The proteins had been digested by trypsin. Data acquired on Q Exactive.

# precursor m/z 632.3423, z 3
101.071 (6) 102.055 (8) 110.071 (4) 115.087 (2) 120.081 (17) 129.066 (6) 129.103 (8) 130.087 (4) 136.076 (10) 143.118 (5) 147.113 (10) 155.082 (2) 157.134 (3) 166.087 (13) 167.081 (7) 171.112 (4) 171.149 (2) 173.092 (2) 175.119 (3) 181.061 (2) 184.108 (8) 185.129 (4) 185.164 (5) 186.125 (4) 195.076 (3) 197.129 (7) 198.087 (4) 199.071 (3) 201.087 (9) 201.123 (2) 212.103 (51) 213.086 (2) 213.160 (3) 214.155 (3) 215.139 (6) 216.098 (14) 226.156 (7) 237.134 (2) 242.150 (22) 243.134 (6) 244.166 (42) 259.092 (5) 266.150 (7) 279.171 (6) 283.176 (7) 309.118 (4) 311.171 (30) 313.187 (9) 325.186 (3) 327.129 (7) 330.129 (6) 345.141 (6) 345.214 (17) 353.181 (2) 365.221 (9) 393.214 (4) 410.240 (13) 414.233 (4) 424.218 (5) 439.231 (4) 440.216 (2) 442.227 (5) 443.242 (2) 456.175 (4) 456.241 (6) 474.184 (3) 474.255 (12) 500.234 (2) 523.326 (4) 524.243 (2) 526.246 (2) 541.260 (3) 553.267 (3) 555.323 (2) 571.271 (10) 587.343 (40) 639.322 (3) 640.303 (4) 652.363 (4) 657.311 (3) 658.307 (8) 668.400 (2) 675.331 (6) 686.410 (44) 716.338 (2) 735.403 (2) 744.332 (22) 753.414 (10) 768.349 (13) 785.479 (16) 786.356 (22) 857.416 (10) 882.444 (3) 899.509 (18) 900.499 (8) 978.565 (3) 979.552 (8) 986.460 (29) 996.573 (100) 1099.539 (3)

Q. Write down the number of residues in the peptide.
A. The peptide has 18 residues.

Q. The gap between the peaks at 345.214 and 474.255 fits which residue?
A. Delta = 129.041; match: glutamate (E) (residue mass 129.043).

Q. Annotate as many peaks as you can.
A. a2 = 101.071 | Imm-E = 102.055 | b2 = 129.066 | y1-H2O = 129.103 | y1-NH3 = 130.087 | int. GL-CO = 143.118 | y1 = 147.113 | int. LA-CO = 157.134 | int. GL = 171.112 | int. AE-CO = 173.092 | int. PN-CO = 184.108 | int. LA = 185.129 | int. VL-CO = 185.164 | int. SQ-H2O = 198.087 | int. AE = 201.087 | int. PN = 212.103 | int. VL = 213.160 | a3 = 214.155 | int. LE-CO = 215.139 | int. SQ = 216.098 | y2-H2O = 226.156 | b3 = 242.150 | int. LE = 243.134 | y2 = 244.166 | int. EE = 259.092 | int. PNV = 311.171 | b4 = 313.187 | int. IPN = 325.186 | int. ESQ-H2O = 327.129 | int. AEE = 330.129 | int. ESQ = 345.141 | y3 = 345.214 | int. PNVV = 410.240 | a5 = 414.233 | b5-H2O = 424.218 | b5 = 442.227 | y4-H2O = 456.241 | int. EESQ = 474.184 | y4 = 474.255 | int. PNVVL = 523.326 | b6-H2O = 553.267 | y10++ = 555.323 | b6 = 571.271 | y5 = 587.343 | b7-H2O = 640.303 | int. PNVVLE = 652.363 | b7 = 658.307 | y6-H2O = 668.400 | y6 = 686.410 | b8-H2O = 768.349 | y7 = 785.479 | b8 = 786.356 | y8 = 899.509 | y9-H2O = 978.565 | y9-NH3 = 979.552 | y9 = 996.573

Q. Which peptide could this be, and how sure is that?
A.
- AGLAEESQIPNVVLETPK (0.99)

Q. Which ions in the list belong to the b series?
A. b2, b3, b4, b5, b6, b7 and b8.

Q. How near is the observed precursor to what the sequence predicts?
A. Against the calculated m/z of 632.3422, the error is +0.2 ppm.

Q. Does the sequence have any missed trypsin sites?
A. None.